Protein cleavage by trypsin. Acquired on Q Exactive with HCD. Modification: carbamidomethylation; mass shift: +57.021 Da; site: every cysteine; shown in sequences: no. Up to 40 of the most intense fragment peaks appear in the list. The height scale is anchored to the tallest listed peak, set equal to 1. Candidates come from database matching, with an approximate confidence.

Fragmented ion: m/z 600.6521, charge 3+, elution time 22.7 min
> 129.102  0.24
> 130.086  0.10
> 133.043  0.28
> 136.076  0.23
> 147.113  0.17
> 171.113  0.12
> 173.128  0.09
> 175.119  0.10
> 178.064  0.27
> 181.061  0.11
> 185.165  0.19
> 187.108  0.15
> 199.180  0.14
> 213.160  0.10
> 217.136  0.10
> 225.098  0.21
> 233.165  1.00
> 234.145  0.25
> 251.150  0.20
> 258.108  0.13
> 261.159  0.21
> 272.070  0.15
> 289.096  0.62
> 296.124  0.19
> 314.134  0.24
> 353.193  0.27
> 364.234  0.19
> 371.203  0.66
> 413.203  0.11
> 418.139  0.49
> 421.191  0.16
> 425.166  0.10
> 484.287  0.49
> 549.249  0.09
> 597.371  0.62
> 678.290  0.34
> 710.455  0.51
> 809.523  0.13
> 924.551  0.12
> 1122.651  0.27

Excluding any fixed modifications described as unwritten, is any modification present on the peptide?
No, there is none to report.

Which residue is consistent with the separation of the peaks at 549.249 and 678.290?
With a residue mass of 129.043, glutamate (E) matches the gap of 129.041.

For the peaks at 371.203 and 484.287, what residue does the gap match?
Gap of 113.084 observed, consistent with residue mass 113.084 for leucine or isoleucine (L/I).

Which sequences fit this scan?
FICQEPTDVIIIHSK, probability 0.99

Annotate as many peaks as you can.
233.165 a2; 371.203 y3; 289.096 internal CQ; 597.371 y5; 710.455 y6; 418.139 internal CQE; 484.287 y4; 678.290 b5; 133.043 imm. C(cam); 1122.651 y10; 353.193 y3-18; 234.145 y2; 129.102 y1-18; 314.134 internal PTD; 225.098 internal HS; 261.159 b2; 251.150 internal IH; 296.124 internal PTD-18; 364.234 internal IIH; 185.165 internal VI-28; 147.113 y1; 421.191 b3; 809.523 y7; 258.108 internal QE; 924.551 y8; 413.203 internal PTDV; 130.086 y1-17; 213.160 internal VI; 549.249 b4

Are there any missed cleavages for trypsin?
No site was missed.

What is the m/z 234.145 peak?
The ion y2 accounts for m/z 234.145: the last 2 residues (SK), charge 1+.

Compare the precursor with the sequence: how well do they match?
The error is +3.2 ppm relative to the theoretical m/z of 600.6502.

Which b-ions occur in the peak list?
b2, b3, b4 and b5.